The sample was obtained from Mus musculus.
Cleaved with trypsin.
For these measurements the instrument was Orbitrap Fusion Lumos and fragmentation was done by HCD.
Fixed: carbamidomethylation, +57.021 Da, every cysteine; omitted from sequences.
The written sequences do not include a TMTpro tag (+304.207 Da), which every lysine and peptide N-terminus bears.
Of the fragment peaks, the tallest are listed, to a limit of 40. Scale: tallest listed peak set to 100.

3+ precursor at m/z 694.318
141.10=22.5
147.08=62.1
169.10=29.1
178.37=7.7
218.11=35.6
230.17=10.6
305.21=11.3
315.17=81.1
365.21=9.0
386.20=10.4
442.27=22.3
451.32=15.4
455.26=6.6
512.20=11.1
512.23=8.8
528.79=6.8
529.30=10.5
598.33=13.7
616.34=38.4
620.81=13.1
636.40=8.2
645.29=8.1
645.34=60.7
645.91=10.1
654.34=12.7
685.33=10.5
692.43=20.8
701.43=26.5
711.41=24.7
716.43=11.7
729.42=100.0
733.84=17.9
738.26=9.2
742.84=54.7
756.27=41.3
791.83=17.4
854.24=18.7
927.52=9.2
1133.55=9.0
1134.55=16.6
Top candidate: HSSLPTES(+79.97)DEDIAPAQ
Match confidence: strong, 95%
Mods: phosphorylation on S8; Molecular formula: C78[13C]7H135N20[15N]2O36P; Protein match: AP-3 complex subunit delta-1 (Ap3d1, O54774); Peptide ends: one end was not made by the enzyme
Assigned peaks:
y1: 147.08
y2: 218.11
y3: 315.17
y4: 386.20
b1: 442.27
b2: 529.30
b3: 616.34
b4: 729.42
b4(2+): 365.21
b6: 927.52
b7(2+): 528.79
b11(2+): 791.83
b3-18: 598.33
b4-18: 711.41
b6-18(2+): 455.26
b9-98(2+): 620.81
b10-98(2+): 685.33
b11-98(2+): 742.84
a4: 701.43
internal-AP-28: 141.10
internal-AP: 169.10
whole tag: 305.21